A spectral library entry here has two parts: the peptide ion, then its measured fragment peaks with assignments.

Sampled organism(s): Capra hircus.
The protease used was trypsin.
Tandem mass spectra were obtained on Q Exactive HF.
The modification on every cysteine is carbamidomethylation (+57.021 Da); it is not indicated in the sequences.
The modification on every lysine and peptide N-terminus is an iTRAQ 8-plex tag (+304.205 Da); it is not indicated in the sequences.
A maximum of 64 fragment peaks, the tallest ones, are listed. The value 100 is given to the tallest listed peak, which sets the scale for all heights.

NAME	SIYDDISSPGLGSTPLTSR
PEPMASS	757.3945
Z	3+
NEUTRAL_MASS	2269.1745
|Peak m/z|rel_int %|Annotation|
|-----|-----|-----|
|110.071|11||
|127.087|8|int(PG-CO)|
|136.076|27|immonium Y|
|141.093|7||
|145.100|7||
|147.109|10||
|149.116|5||
|155.082|45|int(PG)|
|157.097|9|int(SP-CO)|
|175.119|16|y1|
|185.092|6|int(SP)|
|201.124|7|int(IS)|
|201.182|9||
|203.184|8||
|205.190|6||
|211.144|5|int(PL)|
|219.193|7||
|221.195|5||
|227.409|5||
|240.171|6||
|242.114|11|int(SPG)|
|262.151|7|y2|
|268.165|8|int(PGL)|
|279.098|7|int(YD)|
|287.174|4|y5^2+|
|298.140|5||
|305.209|5||
|312.192|6|int(TPL)|
|323.219|5||
|325.188|6|int(PGLG)|
|346.173|6|y3-NH3|
|363.199|7|y3|
|374.229|16||
|392.240|35|b1|
|394.126|9|int(YDD)|
|477.330|8|a2|
|487.315|13|b2-H2O|
|505.324|41|b2|
|543.300|8|y11^2+|
|556.310|12|y5-NH3|
|573.336|36|y5|
|630.357|4||
|640.388|5|a3|
|668.388|15|b3|
|674.389|11|y6|
|761.416|16|y7|
|774.411|5||
|783.416|27|b4|
|800.430|6|y8-H2O|
|818.435|71|y8|
|880.426|5|b5-H2O|
|898.441|100|b5|
|931.522|15|y9|
|970.526|6|y10-H2O|
|988.542|36|y10|
|1011.524|9|b6|
|1067.590|5|y11-H2O|
|1068.568|5|y11-NH3|
|1080.541|12|b7-H2O|
|1085.593|39|y11|
|1098.546|5|b7|
|1167.589|10|b8-H2O|
|1172.621|5|y12|
|1259.663|8|y13|
END
Reliability: 99%

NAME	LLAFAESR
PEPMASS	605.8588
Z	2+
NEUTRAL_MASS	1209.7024
|Peak m/z|rel_int %|Annotation|
|-----|-----|-----|
|102.055|5|immonium E|
|112.088|10|immonium R-NH3|
|134.593|4||
|139.087|7||
|141.093|11||
|143.104|6||
|145.101|11||
|147.109|18||
|149.751|4||
|158.092|20|y1-NH3|
|159.104|9||
|163.111|12||
|175.119|45|y1|
|186.246|4||
|190.153|5||
|191.119|6|int(AF-CO)|
|201.182|27||
|203.183|24||
|205.191|7||
|219.113|9|int(AF)|
|219.193|9||
|221.195|8||
|227.115|6||
|227.144|4||
|227.176|12||
|227.409|12||
|227.439|7||
|245.125|21|y2-NH3|
|262.151|76|y2|
|285.201|7||
|290.150|7|int(AFA)|
|298.214|10||
|304.227|10||
|305.208|13||
|332.197|7|int(LAF)|
|348.157|7|int(FAE)|
|390.297|6|a1|
|403.232|4|int(LAFA)|
|417.290|4||
|418.292|46|b1|
|445.204|7|y4-NH3|
|460.322|4||
|462.231|9|y4|
|472.222|4||
|508.571|4||
|531.380|20|b2|
|592.273|6|y5-NH3|
|602.418|26|b3|
|609.299|16|y5|
|620.327|4||
|680.337|31|y6|
|749.484|13|b4|
|793.422|55|y7|
|803.413|6||
|820.513|5||
|888.503|5||
|906.506|100||
|990.517|6||
|992.533|7||
|1050.597|6||
|1064.599|22||
|1068.612|26||
|1070.614|8||
|1199.718|5||
END
Reliability: 99%

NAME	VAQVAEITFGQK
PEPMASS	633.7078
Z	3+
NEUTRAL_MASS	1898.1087
|Peak m/z|rel_int %|Annotation|
|-----|-----|-----|
|101.071|17|immonium Q|
|102.055|34|immonium E|
|110.072|13||
|136.076|14||
|139.086|11||
|141.093|13||
|143.102|8||
|145.100|16||
|147.109|11||
|171.178|8||
|171.229|8||
|197.129|13|int(IT-H2O)|
|200.103|10|int(AQ)|
|201.086|16|int(AE)|
|201.182|45||
|203.184|24||
|205.191|7||
|215.140|7|int(IT)|
|215.460|7||
|217.083|8||
|219.193|22||
|221.129|18||
|221.195|20||
|227.422|27||
|288.655|7||
|302.188|15||
|305.210|23|cleaved tag|
|326.170|7||
|351.725|24||
|387.242|8||
|388.282|8||
|404.276|59|b1|
|435.250|9||
|451.313|52|y1|
|475.319|38|b2|
|537.303|7||
|558.832|8||
|562.343|8|y2-NH3|
|594.323|11||
|603.373|100|b3|
|636.398|46|y3|
|702.439|42|b4|
|707.401|18||
|773.481|38|b5|
|783.463|26|y4|
|874.524|9|a6|
|884.513|13|y5|
|902.524|69|b6|
|903.517|12||
|1081.100|7||
|1576.915|8||
END
Reliability: 99%